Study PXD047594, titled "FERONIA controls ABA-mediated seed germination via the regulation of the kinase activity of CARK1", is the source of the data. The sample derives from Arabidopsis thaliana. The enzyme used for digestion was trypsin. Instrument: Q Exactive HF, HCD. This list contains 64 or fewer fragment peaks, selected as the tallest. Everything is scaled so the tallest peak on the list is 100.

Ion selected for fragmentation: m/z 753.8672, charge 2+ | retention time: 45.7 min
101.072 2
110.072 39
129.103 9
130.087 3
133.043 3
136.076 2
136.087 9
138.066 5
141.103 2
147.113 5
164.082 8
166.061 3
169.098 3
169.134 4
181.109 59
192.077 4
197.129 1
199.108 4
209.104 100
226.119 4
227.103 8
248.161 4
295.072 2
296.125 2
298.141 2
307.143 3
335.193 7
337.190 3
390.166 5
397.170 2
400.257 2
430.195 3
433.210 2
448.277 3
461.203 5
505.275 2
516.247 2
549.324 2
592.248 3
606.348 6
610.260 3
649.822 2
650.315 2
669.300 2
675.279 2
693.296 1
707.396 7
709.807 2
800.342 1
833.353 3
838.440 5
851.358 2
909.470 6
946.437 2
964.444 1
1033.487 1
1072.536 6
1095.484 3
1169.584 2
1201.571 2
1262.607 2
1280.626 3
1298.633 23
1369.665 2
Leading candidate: HAPEYAMTGTLSTK
Estimated confidence: 99%
Modified residues: none; Elemental formula: C65H103N17O22S; Precursor error: +0.9 ppm; Explained intensity: 79%; Backbone bonds with an ion: 13 of 13; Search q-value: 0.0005; Organism: Arabidopsis thaliana; Peptide ends: one end was not made by the enzyme
Interpreted peaks: y1 +K 147.11, y2 +T 248.16, y3 +S 335.19, y4 +L 448.28, y5 +T 549.32, y6 +G 606.35, y7 +T 707.40, y8 +M 838.44, y9 +A 909.47, y10 +Y 1072.54, y11 +E 1201.57, y12 +P 1298.63, y12^2 649.82, y13 +A 1369.67, b2 +HA 209.10, b6 669.30, b7 +M 800.34, y1-H2O 129.10, y1-NH3 130.09, y12-H2O 1280.63, a2 181.11, AP-CO internal 141.10, AP internal 169.10, PE-CO internal 199.11, PE internal 227.10, APE internal 298.14, PEY internal 390.17, APEY internal 461.20, PEYAM internal 592.25, PEYAMT internal 693.30, H immonium 110.07, Y immonium 136.08